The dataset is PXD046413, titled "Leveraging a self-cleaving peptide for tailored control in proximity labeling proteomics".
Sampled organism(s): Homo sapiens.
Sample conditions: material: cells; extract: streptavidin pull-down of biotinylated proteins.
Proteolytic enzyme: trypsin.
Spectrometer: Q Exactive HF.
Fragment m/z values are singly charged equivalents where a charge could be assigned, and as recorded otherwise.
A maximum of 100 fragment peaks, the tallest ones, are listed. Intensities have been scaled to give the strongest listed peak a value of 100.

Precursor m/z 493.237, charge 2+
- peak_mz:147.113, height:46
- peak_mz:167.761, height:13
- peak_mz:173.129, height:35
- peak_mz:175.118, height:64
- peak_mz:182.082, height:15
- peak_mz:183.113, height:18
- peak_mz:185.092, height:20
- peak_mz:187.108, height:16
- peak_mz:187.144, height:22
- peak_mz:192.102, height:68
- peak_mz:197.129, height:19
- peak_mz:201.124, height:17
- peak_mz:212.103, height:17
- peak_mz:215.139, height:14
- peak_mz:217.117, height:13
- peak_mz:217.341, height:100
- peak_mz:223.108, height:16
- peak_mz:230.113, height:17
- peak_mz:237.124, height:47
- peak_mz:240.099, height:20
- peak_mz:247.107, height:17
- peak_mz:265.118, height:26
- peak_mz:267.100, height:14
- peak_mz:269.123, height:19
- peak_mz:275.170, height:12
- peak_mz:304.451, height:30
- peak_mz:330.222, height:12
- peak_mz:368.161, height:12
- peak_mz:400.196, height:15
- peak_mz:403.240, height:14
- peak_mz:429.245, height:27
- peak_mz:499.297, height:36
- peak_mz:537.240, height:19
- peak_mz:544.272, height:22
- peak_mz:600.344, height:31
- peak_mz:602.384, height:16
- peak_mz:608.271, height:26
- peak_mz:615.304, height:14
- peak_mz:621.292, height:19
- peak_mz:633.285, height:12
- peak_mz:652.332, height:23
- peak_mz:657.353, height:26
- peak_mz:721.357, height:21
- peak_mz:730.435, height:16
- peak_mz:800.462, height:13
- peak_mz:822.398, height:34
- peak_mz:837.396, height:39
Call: YTIDAM[Oxidation]QK [confident, 99%]
Elemental formula: C42H68N10O15S
Calculated mass: 984.4586 Da
Bonds covered: 5 of 7
Source protein: Ubiquitin carboxyl-terminal hydrolase 36 (USP36, Q9P275)
Residues: 215-222
Organism: Homo sapiens
Precursor neutral mass: 984.459 Da
Stretches of unproven order: D4-M6
Explained peaks: 237.124 is a2, 147.113 is y1, 822.398 is y7, 429.245 is y4-CH4SO, 657.353 is y6-CH4SO, 608.271 is y5, 265.118 is b2, 544.272 is y5-CH4SO, 721.357 is y6, 247.107 is b2-H2O, 275.170 is y2